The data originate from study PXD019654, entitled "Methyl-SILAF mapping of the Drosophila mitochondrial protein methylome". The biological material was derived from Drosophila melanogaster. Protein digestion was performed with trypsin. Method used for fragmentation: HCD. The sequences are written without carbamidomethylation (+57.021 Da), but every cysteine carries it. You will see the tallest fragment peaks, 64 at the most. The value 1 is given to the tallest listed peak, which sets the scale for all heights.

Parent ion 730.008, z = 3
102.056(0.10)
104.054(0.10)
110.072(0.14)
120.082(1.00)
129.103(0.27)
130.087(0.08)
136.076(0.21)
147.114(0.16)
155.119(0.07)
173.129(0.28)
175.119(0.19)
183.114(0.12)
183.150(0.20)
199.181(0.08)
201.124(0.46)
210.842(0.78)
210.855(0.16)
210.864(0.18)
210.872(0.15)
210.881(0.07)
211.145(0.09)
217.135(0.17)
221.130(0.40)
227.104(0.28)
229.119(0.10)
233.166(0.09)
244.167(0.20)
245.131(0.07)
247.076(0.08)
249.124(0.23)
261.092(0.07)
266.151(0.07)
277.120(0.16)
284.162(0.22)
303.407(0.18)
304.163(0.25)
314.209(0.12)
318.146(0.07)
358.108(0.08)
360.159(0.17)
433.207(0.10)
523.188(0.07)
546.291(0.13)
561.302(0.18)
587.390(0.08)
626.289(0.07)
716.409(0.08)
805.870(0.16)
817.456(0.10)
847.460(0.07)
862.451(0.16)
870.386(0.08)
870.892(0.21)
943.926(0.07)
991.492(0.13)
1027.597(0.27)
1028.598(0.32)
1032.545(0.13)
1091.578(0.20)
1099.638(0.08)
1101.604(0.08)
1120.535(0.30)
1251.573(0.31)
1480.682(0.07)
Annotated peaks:
- 175.119: y1 +R
- 304.163: y2 +E
- 433.207: y3 +E
- 561.302: y4 +K
- 862.451: y7 +MGI
- 991.492: y8 +E
- 1120.535: y9 +E
- 1251.573: y10 +M
- 626.289: y10^2
- 805.870: y13^2 +MDI
- 870.386: y14^2 +E
- 943.926: y15^2 +F
- 201.124: b2 +LS
- 183.114: b2-H2O
- 284.162: b3-H2O
- 173.129: a2
- 360.159: int MDI
- 523.188: int FEMD
- 102.056: E immonium
- 104.054: M immonium
- 120.082: F immonium
Ranked matches:
1) LSTFEMDIMEEMGIKEER (firm)
Modified residues: none; Formula: C92H150N22O33S3; Monoisotopic mass: 2186.9898 Da; Matched intensity: 40%; Cleavages seen: 12 of 17; Species: Drosophila melanogaster